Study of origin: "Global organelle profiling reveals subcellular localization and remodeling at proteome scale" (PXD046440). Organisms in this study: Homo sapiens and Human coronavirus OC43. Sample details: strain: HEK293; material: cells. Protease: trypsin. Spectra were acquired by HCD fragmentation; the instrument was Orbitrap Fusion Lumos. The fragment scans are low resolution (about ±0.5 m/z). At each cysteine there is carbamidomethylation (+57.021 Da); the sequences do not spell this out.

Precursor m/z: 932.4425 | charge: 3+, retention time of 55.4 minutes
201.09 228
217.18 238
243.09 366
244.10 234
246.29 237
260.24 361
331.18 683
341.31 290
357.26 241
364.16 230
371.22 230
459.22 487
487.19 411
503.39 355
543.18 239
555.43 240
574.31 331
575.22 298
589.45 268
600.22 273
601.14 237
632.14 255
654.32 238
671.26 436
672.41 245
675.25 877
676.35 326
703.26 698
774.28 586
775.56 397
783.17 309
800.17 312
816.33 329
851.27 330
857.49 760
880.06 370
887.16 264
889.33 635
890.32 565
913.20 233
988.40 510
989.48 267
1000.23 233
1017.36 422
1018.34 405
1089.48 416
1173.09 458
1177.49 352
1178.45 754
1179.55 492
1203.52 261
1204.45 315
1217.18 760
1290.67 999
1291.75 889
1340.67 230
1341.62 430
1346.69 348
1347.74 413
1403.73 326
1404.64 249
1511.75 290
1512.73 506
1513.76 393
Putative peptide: LMNQLAELNGSIGNYCQDVTDAQIK (probable, 90%)
Mods: only the fixed ones
Mass error: -7.5 ppm
Share of listed intensity explained: 33%
Bonds covered: 13 of 24
Protein's organism: Homo sapiens
Assigned peaks: 217.18 [a2+] | 260.24 [y2+] | 331.18 [a3+] | 371.22 [y3-NH3+] | 459.22 [y4+] | 487.19 [b4+] | 574.31 [y5+] | 589.45 [y10++] | 600.22 [b5+] | 654.32 [b6-NH3+] | 671.26 [b6+ or b13++] | 675.25 [y6+] | 676.35 [y6+ M+1] | 774.28 [y7+] | 800.17 [b7+] | 889.33 [y8+] | 1017.36 [y9+] | 1177.49 [y10+] | 1204.45 [b22++] | 1340.67 [y11+] | 1341.62 [b13+ or y24++]